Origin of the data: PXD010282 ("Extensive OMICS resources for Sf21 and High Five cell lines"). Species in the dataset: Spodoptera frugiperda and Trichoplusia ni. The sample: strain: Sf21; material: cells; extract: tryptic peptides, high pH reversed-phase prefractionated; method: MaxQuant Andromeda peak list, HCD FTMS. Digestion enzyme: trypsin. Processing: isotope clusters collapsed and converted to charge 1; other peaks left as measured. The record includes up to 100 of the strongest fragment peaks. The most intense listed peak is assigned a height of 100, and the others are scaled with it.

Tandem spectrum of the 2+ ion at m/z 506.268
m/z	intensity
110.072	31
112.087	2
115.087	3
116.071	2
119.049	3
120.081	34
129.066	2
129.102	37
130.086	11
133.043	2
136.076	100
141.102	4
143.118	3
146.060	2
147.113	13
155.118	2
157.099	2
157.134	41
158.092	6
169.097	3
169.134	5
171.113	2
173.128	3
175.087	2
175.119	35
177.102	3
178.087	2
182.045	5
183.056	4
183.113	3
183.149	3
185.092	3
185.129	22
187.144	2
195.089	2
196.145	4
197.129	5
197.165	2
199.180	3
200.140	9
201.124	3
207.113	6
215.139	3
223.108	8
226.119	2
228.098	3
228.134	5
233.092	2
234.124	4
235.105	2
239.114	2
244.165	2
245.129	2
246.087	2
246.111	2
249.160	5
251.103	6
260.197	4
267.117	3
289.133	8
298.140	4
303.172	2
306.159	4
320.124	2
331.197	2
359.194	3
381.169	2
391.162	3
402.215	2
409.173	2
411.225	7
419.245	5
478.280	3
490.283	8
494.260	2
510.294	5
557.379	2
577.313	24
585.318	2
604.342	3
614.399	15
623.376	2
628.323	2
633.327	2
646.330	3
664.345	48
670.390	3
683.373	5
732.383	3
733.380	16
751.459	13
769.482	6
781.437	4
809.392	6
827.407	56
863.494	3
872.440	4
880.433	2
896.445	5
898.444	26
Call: LAYSSAIMR
How sure: secure, 99%
PTMs: none
Elemental formula: C44H74N12O13S
Bond coverage: 8 of 8
Observed mass: 1010.521 Da
Annotation:
- 136.076: imm Y
- 827.407: y7
- 664.345: y6
- 157.134: a2
- 175.119: y1
- 898.444: y8
- 577.313: y5
- 185.129: b2
- 490.283: y4
- 223.108: int. YS-CO
- 289.133: y2-NH3
- 251.103: int. YS
- 809.392: y7-H2O
- 158.092: y1-NH3
- 419.245: y3
- 306.159: y2
- 646.330: y6-H2O
- 359.194: int. SSAI
- 112.087: imm R-NH3
- 409.173: int. AYSS
- 402.215: y3-NH3
- 880.433: y8-H2O
- 233.092: int. YS-H2O